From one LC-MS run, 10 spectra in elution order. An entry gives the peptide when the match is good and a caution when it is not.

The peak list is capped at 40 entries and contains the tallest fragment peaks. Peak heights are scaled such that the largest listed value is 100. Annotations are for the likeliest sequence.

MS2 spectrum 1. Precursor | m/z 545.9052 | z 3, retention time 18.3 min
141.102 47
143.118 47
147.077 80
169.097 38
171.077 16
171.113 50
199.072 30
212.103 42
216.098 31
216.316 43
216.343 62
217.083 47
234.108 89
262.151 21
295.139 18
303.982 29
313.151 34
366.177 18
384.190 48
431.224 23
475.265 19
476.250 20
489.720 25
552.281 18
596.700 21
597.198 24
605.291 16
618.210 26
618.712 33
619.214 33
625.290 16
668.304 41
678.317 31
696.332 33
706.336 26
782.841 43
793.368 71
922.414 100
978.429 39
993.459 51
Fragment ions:
y8 978.43
y8^2 489.72
y12^2 668.30
y15^2 +GGD 782.84
Proposed peptide: AGGDSGNVGDDC[Carbamidomethyl]ERVK, probability 60%
Precursor neutral mass: 1634.694 Da
Further peaks fit a co-eluting peptide: VAESTEDVSR, 2+, precursor 546.76. Ions: b2 171.11, y2 262.15, y4 476.25, y5 605.29, y6 706.34, y7 793.37, y8 922.41

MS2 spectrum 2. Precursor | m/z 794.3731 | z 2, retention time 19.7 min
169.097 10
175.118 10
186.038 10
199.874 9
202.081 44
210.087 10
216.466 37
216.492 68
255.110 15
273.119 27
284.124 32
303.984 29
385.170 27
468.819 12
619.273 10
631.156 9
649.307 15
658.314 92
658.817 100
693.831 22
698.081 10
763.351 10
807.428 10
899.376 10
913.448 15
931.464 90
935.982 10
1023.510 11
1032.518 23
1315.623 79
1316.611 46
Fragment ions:
y1 +R 175.12
y10 931.46
y14 1315.62
y14^2 658.31
y15^2 +A 693.83
b2 +NS 202.08
b3 +A 273.12
y10-H2O 913.45
y14-H2O^2 649.31
b3-H2O 255.11
int(AP) 169.10
int(PGE) 284.12
int(PGET) 385.17
y14^2 13C 658.82
Proposed peptide: NSAPGETPATTANSGGR, probability 90%
Matched intensity: 64%; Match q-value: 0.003; From protein: Spermatosis associated serine rich 2 (SPATS2, F1MK70); Precursor neutral mass: 1586.732 Da; Order not shown by the fragments: N1-S2, P4-T7, P8-G16

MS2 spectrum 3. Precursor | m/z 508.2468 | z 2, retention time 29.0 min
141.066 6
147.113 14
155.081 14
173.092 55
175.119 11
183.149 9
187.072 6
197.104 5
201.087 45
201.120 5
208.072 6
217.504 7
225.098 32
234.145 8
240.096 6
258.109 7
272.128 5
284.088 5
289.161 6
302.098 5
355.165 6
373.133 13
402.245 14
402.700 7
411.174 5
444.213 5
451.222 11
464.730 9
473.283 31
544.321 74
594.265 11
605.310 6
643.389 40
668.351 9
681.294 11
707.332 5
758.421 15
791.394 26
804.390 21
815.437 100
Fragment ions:
y1 +K 147.11
y2 +S 234.15
y5 +EEL 605.31
y6 +W 791.39
y7^2 +H 464.73
b2 +SH 225.10
b3 +W 411.17
a2 197.10
Proposed peptide: SHWEELSK, probability 99%
Matched intensity: 16%; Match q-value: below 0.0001; From protein: Microtubule actin crosslinking factor 1 (MACF1, A0AAA9T0L5); Precursor neutral mass: 1014.479 Da; Order not shown by the fragments: E4-L6
Further peaks fit a co-eluting peptide: AEGDVAALNR, 2+, precursor 508.26. Ions: y1 175.12, b2 201.09, b3 258.11, y2 289.16, b4 373.13, y3 402.25, y4 473.28, y5 544.32, y6 643.39, y7 758.42, y8 815.44

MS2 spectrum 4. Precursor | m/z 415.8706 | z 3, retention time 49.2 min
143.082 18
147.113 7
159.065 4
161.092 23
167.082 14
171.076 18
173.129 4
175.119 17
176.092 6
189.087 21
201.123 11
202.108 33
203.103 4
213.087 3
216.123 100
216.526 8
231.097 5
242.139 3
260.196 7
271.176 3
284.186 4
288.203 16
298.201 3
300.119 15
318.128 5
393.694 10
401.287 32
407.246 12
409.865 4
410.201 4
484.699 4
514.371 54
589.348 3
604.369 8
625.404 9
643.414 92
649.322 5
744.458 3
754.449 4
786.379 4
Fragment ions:
y1 +K 147.11
y2 +L 260.20
y5 +MEE 649.32
y6 +H 786.38
y6^2 393.69
b8-H2O^2 484.70
prec-H2O^3 409.87
prec-H2O^3 13C 410.20
Proposed peptide: QMSIHMEELK, probability 90%
Matched intensity: 7%; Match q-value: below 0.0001; From protein: Golgin B1 (GOLGB1, A0AAA9SMB5); Precursor neutral mass: 1244.590 Da; Order not shown by the fragments: Q1-I4, M6-E8

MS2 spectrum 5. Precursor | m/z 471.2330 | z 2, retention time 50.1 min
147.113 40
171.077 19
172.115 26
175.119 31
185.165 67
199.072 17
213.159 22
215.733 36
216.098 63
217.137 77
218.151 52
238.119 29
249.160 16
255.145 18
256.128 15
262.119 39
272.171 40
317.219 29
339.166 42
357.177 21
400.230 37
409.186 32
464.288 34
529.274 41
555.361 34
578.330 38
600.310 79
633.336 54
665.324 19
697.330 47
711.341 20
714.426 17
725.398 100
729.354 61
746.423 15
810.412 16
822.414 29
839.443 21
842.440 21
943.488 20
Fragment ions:
y1 +R 175.12
y5 697.33
y6 +I 810.41
y5-CH4SO 633.34
y6-CH4SO 746.42
a2 217.14
Proposed peptide: MIEM[Oxidation]FVR, probability 90%
Matched intensity: 17%; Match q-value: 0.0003; From protein: BRISC and BRCA1-A complex member 1 (BABAM1, Q08E57); Precursor neutral mass: 940.451 Da; Order not shown by the fragments: E3-V6

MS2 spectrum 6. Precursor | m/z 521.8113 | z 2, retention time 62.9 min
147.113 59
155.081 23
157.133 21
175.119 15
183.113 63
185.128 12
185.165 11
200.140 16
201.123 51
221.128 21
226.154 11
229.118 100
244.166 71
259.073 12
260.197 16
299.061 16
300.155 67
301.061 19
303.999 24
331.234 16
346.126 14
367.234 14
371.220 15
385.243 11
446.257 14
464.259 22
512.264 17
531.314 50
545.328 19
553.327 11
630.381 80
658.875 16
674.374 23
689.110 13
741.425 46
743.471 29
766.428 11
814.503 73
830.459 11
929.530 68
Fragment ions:
y1 +K 147.11
y2 +P 244.17
y5 +SSL 531.31
y6 +V 630.38
y7 +L 743.47
y8 +A 814.50
y9 +D 929.53
b2 +ID 229.12
b3 +A 300.16
y2-H2O 226.15
a2 201.12
int(AL-CO) 157.13
int(AL) 185.13
Proposed peptide: IDALVSSLPK, probability 99%
Matched intensity: 58%; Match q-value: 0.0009; From protein: UDP-glucose ceramide glucosyltransferase-like 1 (UGGT2, A0AAA9RVW3); Precursor neutral mass: 1041.608 Da; Order not shown by the fragments: S6-L8

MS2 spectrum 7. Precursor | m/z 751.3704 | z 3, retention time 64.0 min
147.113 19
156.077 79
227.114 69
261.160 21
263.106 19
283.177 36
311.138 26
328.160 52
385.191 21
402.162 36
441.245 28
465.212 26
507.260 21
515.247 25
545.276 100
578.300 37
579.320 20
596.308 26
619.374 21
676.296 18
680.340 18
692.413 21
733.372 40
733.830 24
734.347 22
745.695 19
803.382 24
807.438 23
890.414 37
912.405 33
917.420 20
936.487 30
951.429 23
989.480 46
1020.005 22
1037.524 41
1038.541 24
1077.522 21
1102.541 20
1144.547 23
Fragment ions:
y1 +K 147.11
y4 +EFR 579.32
y5 +L 692.41
y6 +D 807.44
y7 +E 936.49
y8 +T 1037.52
prec-NH3^3 745.70
Proposed peptide: VDLENRC[Carbamidomethyl]QSLTEDLEFRK, probability 90%
Matched intensity: 14%; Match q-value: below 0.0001; From protein: Lamin-B1 (LMNB1, A0AAA9TNY2); Precursor neutral mass: 2251.089 Da; Order not shown by the fragments: V1-L10, E15-R17

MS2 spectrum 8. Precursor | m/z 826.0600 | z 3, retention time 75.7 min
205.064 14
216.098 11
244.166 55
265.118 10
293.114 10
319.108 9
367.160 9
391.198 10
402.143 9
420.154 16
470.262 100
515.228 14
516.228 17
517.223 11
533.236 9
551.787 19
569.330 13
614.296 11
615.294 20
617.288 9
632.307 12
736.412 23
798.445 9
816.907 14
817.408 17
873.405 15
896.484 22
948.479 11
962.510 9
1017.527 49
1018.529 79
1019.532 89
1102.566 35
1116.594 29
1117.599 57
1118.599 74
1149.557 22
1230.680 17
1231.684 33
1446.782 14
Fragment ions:
y8 736.41
y12 1102.57
y12^2 551.79
b2 +EY 293.11
a2 265.12
Proposed peptide: EYLFQEQYLC[Carbamidomethyl]PGPDPAAAHAAK, probability 60%
Precursor neutral mass: 2475.158 Da
Further peaks fit a co-eluting peptide: GM[Oxidation]NTLVGYDLVPEPK, 2+, precursor 824.92. Ions: b2 205.06, y2 244.17, b3 319.11, b4 420.15, y4 470.26, b5 533.24, y5 569.33, b6 632.31, y9 1017.53, y10 1116.59

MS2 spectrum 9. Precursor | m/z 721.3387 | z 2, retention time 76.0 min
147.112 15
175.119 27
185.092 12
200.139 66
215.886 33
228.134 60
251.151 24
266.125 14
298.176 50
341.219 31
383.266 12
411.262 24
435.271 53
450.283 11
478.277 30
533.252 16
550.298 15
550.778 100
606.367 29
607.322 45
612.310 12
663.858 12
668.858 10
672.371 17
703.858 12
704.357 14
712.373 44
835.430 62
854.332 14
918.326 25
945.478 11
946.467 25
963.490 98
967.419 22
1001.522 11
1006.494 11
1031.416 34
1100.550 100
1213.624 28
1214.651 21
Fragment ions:
y1 +K 147.11
y7 918.33
y8 +I 1031.42
b2 +SP 185.09
b3 +L 298.18
b4 +I 411.26
y7-CH4SO 854.33
y8-CH4SO 967.42
a4 383.27
Proposed peptide: SPLIIFSDC[Carbamidomethyl]DM[Oxidation]K, probability 90%
Matched intensity: 17%; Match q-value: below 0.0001; From protein: 4-trimethylaminobutyraldehyde dehydrogenase (ALDH9A1, Q2KJH9); Precursor neutral mass: 1440.663 Da; Order not shown by the fragments: S1-P2, F6-M11
Further peaks fit a co-eluting peptide: NLLHQDAVDLFR, 2+, precursor 720.88. Ions: y1 175.12, b2 228.13, b3 341.22, y3 435.27, b4 478.28, y4 550.30, y7 835.43, y8 963.49, b9 1006.49, y9 1100.55, y10 1213.62

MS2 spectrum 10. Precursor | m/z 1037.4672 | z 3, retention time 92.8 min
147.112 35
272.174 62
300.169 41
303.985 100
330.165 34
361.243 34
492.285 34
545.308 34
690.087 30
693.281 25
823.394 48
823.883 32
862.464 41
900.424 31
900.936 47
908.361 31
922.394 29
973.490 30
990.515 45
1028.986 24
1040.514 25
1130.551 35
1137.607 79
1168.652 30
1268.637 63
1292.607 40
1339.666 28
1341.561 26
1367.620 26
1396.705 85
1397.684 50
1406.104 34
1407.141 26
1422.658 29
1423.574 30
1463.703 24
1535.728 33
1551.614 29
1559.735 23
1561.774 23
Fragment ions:
y1 +K 147.11
y3 +TL 361.24
y4 +M 492.29
y7 +EQL 862.46
y8 +Q 990.52
y9 +F 1137.61
y10 +M 1268.64
y11 +A 1339.67
y12 +G 1396.71
y13 +Y 1559.74
b5 693.28
b7 +SQ 908.36
b11 1423.57
b12 +Q 1551.61
y8-NH3 973.49
y15-NH3^2 900.42
y17-H2O^2 1028.99
Proposed peptide: ERYEDSQQEEEQYGAMFQEQLMTLK, probability 99%
Matched intensity: 44%; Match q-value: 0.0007; From protein: Nuclear mitotic apparatus protein 1 (NUMA1, A0ABI0P0E9); Precursor neutral mass: 3109.380 Da; Order not shown by the fragments: E1-D5, S6-Q7, Q8-E11, E19-L21, T23-L24

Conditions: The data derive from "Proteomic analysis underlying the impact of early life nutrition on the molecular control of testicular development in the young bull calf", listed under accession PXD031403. Origin (species): Bos taurus. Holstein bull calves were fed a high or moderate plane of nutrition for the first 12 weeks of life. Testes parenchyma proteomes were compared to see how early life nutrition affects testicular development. Sample conditions: material: testes parenchyma. Enzymatic digestion was performed using trypsin. Instrument: Q Exactive, HCD.